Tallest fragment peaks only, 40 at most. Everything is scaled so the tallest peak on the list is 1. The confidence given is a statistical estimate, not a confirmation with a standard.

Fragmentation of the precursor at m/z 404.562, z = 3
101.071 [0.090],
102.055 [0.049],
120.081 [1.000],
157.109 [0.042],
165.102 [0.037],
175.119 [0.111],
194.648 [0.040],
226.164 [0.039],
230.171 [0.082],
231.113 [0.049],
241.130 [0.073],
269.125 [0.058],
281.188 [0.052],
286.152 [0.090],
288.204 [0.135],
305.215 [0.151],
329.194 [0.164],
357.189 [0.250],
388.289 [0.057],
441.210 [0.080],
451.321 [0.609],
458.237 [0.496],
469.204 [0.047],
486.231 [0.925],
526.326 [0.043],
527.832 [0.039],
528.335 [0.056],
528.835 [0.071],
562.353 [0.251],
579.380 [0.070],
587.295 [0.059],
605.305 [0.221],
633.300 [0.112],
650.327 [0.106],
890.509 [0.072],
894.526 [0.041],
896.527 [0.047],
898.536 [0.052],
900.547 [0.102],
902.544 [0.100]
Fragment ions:
* 451.321 = y1
* 226.164 = y1^2+
* 579.380 = y2
* 286.152 = b2
* 357.189 = b3
* 486.231 = b4
* 633.300 = b5
* 562.353 = y2-17
* 269.125 = b2-17
* 469.204 = b4-17
* 329.194 = a3
* 458.237 = a4
* 605.305 = a5
* 101.071 = imm. Q
* 102.055 = imm. E
* 120.081 = imm. F
* 305.215 = intact tag
Leading candidate: REAEFQK(+304.21)
Conf.: 98%
Alternative assignments: none found
Chemical formula: C47[13C]7H87N13[15N]2O16 | Monoisotopic mass: 1210.6631 Da | Backbone bonds with an ion: 5 of 6 | Order not fixed by the main ion series: R1-E2

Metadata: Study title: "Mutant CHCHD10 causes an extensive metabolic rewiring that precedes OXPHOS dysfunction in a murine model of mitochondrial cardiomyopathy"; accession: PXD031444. organism=Mus musculus. Conditions of this sample: material: heart. Proteins were proteolysed with trypsin. Run on Orbitrap Fusion Lumos, fragmented with HCD.